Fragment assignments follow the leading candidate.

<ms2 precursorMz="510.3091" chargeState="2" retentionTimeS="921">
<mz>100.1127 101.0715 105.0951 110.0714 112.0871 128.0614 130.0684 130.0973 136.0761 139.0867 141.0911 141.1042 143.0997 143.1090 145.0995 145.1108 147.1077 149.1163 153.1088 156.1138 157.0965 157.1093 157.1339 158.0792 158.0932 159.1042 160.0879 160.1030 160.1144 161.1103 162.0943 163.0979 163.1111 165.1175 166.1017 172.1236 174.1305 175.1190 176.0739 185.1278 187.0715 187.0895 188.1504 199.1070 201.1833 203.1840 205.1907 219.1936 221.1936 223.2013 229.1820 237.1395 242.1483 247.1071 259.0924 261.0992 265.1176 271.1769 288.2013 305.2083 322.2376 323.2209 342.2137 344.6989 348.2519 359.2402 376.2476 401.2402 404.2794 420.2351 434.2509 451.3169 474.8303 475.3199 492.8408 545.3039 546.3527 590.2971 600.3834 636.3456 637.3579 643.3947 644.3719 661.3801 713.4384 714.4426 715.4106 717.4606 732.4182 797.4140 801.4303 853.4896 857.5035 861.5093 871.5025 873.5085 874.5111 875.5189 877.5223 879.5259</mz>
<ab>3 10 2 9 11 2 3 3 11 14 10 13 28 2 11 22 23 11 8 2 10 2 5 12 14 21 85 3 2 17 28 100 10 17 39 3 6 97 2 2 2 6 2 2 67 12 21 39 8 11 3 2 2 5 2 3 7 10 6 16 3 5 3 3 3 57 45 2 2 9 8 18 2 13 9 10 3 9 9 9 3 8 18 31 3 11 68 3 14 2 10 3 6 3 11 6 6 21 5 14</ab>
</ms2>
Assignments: 175.1190 (y1), 288.2013 (y2), 359.2402 (y3), 545.3039 (y5), 644.3719 (y6), 376.2476 (b1), 475.3199 (b2), 546.3527 (b3), 661.3801 (b4), 732.4182 (b5), 157.1093 (y1-H2O), 158.0932 (y1-NH3), 271.1769 (y2-NH3), 342.2137 (y3-NH3), 348.2519 (a1), 112.0871 (imm. R-NH3)
Top hit: (+304.21)-AVADAIR
Probability correct: 0.70
Competing matches: (+304.21)-AVADALR (0.30)
Leucine and isoleucine cannot be told apart here.

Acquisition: The biological source of the sample is Acanthochromis polyacanthus. Proteolysis was carried out with trypsin. Mass spectrometer used: Q Exactive HF.